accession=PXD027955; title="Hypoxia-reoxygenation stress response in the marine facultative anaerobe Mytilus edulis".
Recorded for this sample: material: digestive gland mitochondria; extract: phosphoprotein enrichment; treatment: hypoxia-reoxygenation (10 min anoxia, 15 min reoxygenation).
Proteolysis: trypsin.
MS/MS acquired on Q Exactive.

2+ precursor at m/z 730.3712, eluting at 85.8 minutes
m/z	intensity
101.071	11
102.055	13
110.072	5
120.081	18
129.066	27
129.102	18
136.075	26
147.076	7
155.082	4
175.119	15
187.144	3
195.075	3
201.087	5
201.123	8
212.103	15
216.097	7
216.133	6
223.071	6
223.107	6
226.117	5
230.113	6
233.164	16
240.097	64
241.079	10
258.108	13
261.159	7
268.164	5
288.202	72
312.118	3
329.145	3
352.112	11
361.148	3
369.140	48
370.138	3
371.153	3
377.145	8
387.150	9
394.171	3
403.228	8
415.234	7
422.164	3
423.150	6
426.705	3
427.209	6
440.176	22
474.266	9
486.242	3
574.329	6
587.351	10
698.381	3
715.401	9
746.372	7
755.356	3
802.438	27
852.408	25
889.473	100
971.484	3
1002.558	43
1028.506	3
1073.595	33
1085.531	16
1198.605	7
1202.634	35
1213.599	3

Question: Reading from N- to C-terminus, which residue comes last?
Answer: R (arginine).

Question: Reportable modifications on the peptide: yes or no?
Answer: None to report.

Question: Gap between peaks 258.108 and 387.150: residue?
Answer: Gap 129.042: glutamate (E), residue mass 129.043.

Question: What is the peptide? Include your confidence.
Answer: EQEALSSQLADLR
Estimated probability: 99%

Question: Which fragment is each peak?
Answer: 175.12: y1 | 288.20: y2 | 403.23: y3 | 474.27: y4 | 587.35: y5 | 802.44: y7 | 889.47: y8 | 1002.56: y9 | 1073.60: y10 | 1202.63: y11 | 258.11: b2 | 387.15: b3 | 698.38: y6-NH3 | 240.10: b2-H2O | 241.08: b2-NH3 | 369.14: b3-H2O | 440.18: b4-H2O | 102.06: a1 | 230.11: a2 | 201.09: internal-EA | 201.12: internal-LS | 216.10: internal-SQ | 329.15: internal-QEA | 101.07: Imm-Q